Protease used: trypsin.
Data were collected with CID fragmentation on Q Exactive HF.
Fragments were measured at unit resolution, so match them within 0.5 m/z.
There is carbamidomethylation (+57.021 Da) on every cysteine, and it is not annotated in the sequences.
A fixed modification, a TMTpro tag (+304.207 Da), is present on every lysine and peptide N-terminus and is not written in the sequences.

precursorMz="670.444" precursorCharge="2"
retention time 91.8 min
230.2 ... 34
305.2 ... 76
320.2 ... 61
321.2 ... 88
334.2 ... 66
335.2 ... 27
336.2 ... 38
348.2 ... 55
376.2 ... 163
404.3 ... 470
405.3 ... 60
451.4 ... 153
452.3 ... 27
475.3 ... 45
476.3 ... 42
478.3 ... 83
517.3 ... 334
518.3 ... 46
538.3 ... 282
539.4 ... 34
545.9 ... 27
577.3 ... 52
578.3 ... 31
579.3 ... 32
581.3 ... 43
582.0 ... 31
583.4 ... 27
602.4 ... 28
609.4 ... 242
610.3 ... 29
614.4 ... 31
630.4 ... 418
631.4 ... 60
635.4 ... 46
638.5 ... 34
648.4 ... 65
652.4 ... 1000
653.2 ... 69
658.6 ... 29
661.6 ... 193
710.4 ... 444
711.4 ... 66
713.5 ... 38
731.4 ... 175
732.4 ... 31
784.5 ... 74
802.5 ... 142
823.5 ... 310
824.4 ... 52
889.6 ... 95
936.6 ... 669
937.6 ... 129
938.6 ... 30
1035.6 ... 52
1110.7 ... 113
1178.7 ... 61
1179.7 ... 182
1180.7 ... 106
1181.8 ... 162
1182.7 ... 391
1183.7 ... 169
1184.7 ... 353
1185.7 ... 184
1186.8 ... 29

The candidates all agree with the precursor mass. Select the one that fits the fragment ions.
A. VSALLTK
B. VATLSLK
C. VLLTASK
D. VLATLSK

Option C, VLLTASK.

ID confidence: very high
Matched peaks: 376.2: a1, 404.3: b1, 405.3: b1 M+1, 451.4: y1, 452.3: y1 M+1, 517.3: b2, 518.3: b2 M+1, 538.3: y2, 539.4: y2 M+1, 602.4: a3, 609.4: y3, 610.3: y3 M+1, 630.4: b3, 631.4: b3 M+1, 661.6: precursor-H2O 2+, 710.4: y4, 711.4: y4 M+1, 713.5: b4-H2O, 731.4: b4, 732.4: b4 M+1, 784.5: b5-H2O, 802.5: b5, 823.5: y5, 824.4: y5 M+1, 889.6: b6, 936.6: y6, 937.6: y6 M+1